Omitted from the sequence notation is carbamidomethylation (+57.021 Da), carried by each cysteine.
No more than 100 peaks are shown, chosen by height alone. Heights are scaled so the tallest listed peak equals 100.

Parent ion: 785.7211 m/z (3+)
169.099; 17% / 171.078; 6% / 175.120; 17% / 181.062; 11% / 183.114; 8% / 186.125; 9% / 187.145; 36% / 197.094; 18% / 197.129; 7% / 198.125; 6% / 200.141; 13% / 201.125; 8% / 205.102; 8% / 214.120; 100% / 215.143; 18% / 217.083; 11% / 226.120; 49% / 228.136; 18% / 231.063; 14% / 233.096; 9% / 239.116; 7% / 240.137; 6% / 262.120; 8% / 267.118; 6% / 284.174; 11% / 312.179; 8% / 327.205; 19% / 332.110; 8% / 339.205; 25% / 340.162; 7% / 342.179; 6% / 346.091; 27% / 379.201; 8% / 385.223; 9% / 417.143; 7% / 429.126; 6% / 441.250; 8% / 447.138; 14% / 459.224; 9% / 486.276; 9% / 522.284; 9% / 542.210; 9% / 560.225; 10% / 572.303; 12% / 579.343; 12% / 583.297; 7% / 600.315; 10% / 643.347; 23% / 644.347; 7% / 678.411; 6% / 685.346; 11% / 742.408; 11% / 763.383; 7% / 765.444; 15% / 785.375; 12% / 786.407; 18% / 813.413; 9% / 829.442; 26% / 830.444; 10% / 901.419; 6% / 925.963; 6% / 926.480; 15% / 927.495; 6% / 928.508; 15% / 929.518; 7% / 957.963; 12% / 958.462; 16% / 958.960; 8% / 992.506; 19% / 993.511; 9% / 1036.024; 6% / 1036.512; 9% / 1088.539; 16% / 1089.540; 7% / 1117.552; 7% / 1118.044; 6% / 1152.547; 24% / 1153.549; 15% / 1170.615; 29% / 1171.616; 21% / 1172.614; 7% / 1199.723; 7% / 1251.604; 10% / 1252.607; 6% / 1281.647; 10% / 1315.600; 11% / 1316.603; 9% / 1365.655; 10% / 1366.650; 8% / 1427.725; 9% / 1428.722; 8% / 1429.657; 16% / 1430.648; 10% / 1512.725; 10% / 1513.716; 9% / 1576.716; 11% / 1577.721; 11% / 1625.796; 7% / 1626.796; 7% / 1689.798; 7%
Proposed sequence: VNLNPQLFNYCYSVALM[+15.9949]HR
P(correct): 0.99
Modifications: oxidation on M17
Formula: C105H159N29O29S2
Error: +4.9 ppm
Stretches of unproven order: V1-N2, P5-Q6, V14-A15, L16-M17
Ions assigned:
175.120,y1
186.125,a2
197.094,b2-NH3
214.120,b2
312.179,y2
327.205,b3
339.205,internal PQL
340.162,internal NPQ
342.179,internal NLN
441.250,b4
486.276,internal PQLF
572.303,y4
579.343,y5-CH4SO
600.315,internal PQLFN
678.411,y6-CH4SO
742.408,y6
763.383,internal PQLFNY
765.444,y7-CH4SO
829.442,y7
830.444,y7 isotope
925.963,y15-CH4SO 2+
928.508,y8-CH4SO
929.518,y8-CH4SO isotope
957.963,y15 2+
958.462,y15 2+ isotope
958.960,y15 2+ 2nd isotope
992.506,y8
993.511,y8 isotope
1088.539,y9-CH4SO
1089.540,y9-CH4SO isotope
1152.547,y9
1153.549,y9 isotope
1251.604,y10-CH4SO
1252.607,y10-CH4SO isotope
1315.600,y10
1316.603,y10 isotope
1365.655,y11-CH4SO
1366.650,y11-CH4SO isotope
1429.657,y11
1430.648,y11 isotope
1512.725,y12-CH4SO
1513.716,y12-CH4SO isotope
1576.716,y12
1577.721,y12 isotope
1625.796,y13-CH4SO
1626.796,y13-CH4SO isotope
1689.798,y13
Likely co-fragmented peptide: ITDDDLTMYWDDVKEQPFLQYHTHK/4 at m/z 785.37, with y2 284.174, y3 385.223, y4 522.284, b5 560.225, y5 685.346, y9 1170.615, y11 1427.725

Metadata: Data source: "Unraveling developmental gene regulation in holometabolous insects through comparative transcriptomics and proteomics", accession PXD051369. The specimen is from Bombyx mori. Recorded for this sample: material: whole animal; time: egg, freshly laid (white); stage: egg. Enzyme: trypsin. Tandem mass spectra were obtained on Orbitrap Exploris 480 by means of HCD fragmentation.